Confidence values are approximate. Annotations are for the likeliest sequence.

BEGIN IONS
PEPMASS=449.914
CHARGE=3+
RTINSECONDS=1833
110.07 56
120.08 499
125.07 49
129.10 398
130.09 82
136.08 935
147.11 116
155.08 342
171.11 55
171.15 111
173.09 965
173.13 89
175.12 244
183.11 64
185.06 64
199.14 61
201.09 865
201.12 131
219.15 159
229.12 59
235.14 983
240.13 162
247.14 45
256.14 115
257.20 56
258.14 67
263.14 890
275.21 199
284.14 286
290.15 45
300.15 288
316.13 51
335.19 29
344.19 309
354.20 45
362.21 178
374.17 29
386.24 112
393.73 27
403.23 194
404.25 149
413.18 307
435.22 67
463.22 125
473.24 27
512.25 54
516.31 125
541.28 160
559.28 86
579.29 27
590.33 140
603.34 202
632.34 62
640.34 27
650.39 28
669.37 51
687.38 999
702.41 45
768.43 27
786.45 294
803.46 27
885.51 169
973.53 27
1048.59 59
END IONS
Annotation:
  147.11 y1 +K
  275.21 y2 +K
  404.25 y3 +E
  590.33 y4 +W
  687.38 y5 +P
  344.19 y5(2+)
  786.45 y6 +V
  393.73 y6(2+)
  885.51 y7 +V
  1048.59 y8 +Y
  201.09 b2 +AE
  300.15 b3 +V
  463.22 b4 +Y
  129.10 y1-H2O
  130.09 y1-NH3
  257.20 y2-H2O
  386.24 y3-H2O
  669.37 y5-H2O
  335.19 y5-H2O(2+)
  768.43 y6-H2O
  173.09 a2
  435.22 a4
  171.15 VV-CO internal
  199.14 VV internal
  201.12 EV-CO internal
  229.12 EV internal
  235.14 VY-CO internal
  240.13 EK-H2O internal
  256.14 PW-CO internal
  258.14 EK internal
  263.14 VY internal
  284.14 PW internal
  316.13 WE internal
  362.21 VYV internal
  413.18 PWE internal
  512.25 VPWE internal
  541.28 PWEK internal
  136.08 Y immonium
Interpretation: AEVYVVPWEKK (prob. 0.99)
Mods: none
Explained intensity: 79%
Bond coverage: 9 of 10
Protein: Kininogen-1 (KNG1, P01042)
Taxon: Homo sapiens
Precursor neutral mass: 1346.720 Da
Apparently also in the isolation window: FVKEQLSLLDR [z=3] - y1 175.12, b2 247.14, y2 290.15, y3 403.23, y4 516.31, y5 603.34, b5 632.34, y8 973.53

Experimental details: Species: Homo sapiens. Sample conditions: material: urine; clinical group: healthy; extract: protein fraction (ultrafiltration retentate, digested); fraction: fraction 6; method: LC-MS/MS, Q Exactive. Acquired with HCD fragmentation.